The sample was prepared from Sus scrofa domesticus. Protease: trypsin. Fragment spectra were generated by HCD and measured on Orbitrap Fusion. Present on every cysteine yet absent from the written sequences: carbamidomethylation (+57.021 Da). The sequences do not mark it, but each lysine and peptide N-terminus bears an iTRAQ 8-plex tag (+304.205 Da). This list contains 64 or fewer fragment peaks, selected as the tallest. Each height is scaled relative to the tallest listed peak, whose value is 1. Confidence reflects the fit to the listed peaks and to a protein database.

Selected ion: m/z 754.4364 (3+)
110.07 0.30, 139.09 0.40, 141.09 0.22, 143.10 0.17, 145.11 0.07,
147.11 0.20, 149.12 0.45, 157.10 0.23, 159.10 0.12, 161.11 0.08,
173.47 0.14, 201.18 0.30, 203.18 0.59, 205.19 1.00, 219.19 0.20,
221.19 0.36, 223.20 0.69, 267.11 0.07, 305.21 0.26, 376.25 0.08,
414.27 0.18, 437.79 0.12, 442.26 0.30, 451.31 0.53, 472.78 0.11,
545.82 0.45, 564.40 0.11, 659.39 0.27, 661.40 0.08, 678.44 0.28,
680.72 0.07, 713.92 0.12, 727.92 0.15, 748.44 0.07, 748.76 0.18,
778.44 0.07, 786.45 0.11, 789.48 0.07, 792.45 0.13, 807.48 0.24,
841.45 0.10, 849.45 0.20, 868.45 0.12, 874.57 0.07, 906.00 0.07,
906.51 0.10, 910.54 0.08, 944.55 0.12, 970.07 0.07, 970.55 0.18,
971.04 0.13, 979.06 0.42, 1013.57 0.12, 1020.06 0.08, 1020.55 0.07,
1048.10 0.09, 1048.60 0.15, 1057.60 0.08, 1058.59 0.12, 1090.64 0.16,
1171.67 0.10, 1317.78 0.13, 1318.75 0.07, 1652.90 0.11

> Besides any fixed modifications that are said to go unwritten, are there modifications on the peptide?
No reportable modification.

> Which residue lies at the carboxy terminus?
Lysine (K)

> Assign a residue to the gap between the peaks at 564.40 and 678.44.
They sit 114.04 apart, and that matches asparagine (N) (residue mass 114.04).

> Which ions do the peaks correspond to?
y1 +K 451.31
y2 +L 564.40
y3 +N 678.44
y4 +E 807.48
y5 +H 944.55
y5++ 472.78
y6 +N 1058.59
y7 +L 1171.67
y10++ +KTD 910.54
b1 +H 442.26
b2 +K 874.57
b2++ 437.79
b4 +TD 1090.64
b4++ 545.82
b6 +LN 1317.78
b6++ 659.39
b7++ +H 727.92
b8++ +E 792.45
b9++ +N 849.45
b10++ +L 906.00
y3-NH3 661.40
y4-H2O 789.48
a1 414.27
p-H2O+++ 748.44
p-NH3+++ 748.76
immonium H 110.07
b10++ 13C 906.51

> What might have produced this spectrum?
HKTDLNHENLK
Estimated probability: 0.99
Could also be: n/a

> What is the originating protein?
Creatine kinase M-type (CKM, Q5XLD3), residues 106 to 116.

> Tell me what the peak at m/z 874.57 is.
At m/z 874.57 the ion is b2, which denotes the first 2 residues (HK), charge 1+.